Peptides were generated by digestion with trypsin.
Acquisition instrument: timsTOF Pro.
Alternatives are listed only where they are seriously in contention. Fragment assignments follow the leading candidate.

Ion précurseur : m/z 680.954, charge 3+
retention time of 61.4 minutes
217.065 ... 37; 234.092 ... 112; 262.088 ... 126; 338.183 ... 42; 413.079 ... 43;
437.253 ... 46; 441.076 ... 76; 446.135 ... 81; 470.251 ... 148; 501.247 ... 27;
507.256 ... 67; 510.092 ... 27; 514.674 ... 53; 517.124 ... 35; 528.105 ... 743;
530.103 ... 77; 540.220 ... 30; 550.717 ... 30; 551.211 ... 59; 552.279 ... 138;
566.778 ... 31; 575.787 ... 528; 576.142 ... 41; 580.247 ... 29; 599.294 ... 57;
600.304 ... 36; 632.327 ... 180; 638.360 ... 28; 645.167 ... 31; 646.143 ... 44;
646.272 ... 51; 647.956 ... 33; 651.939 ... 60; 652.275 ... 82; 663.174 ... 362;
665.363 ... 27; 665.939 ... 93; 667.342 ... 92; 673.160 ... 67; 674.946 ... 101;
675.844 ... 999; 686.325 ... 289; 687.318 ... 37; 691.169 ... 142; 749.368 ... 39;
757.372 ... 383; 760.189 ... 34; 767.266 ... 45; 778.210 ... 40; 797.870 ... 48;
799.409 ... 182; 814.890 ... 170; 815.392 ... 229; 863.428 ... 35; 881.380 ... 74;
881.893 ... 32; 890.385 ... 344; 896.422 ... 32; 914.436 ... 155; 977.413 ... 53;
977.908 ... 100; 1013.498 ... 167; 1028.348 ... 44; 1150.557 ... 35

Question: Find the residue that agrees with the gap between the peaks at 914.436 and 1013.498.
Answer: Subtraction gives 99.062, which matches the residue mass of valine (V) (99.068).

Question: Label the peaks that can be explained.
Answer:
m/z 470.251: y3 +WHK
m/z 599.294: y4 +E
m/z 686.325: y5 +S
m/z 799.409: y6 +I
m/z 914.436: y7 +D
m/z 1013.498: y8 +V
m/z 507.256: y8 2+
m/z 1150.557: y9 +H
m/z 575.787: y9 2+
m/z 632.327: y10 2+ +L
m/z 675.844: y11 2+ +S
m/z 757.372: y12 2+ +Y
m/z 814.890: y13 2+ +D
m/z 890.385: y14 2+ +C(+47.98)
m/z 977.413: y15 2+ +C(+71.04)
m/z 651.939: y15 3+
m/z 262.088: b2 +SC(+71.04)
m/z 413.079: b3 +C(+47.98)
m/z 528.105: b4 +D
m/z 691.169: b5 +Y
m/z 778.210: b6 +S
m/z 1028.348: b8 +LH
m/z 514.674: b8 2+
m/z 896.422: y7-H2O
m/z 566.778: y9-H2O 2+
m/z 881.380: y14-H2O 2+
m/z 510.092: b4-H2O
m/z 673.160: b5-H2O
m/z 760.189: b6-H2O
m/z 234.092: a2
m/z 663.174: a5
m/z 674.946: precursor-H2O 3+
m/z 338.183: internal SLH
m/z 437.253: internal SLHV
m/z 441.076: internal C(+71.04)C(+47.98)D
m/z 501.247: internal YSLH
m/z 517.124: internal C(+47.98)DYS
m/z 540.220: internal SEWH
m/z 652.275: y15 3+ isotope
m/z 815.392: y13 2+ isotope
m/z 977.908: y15 2+ isotope

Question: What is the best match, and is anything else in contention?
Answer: SC(+71.04)C(+47.98)DYSLHVDISEWHK (very likely)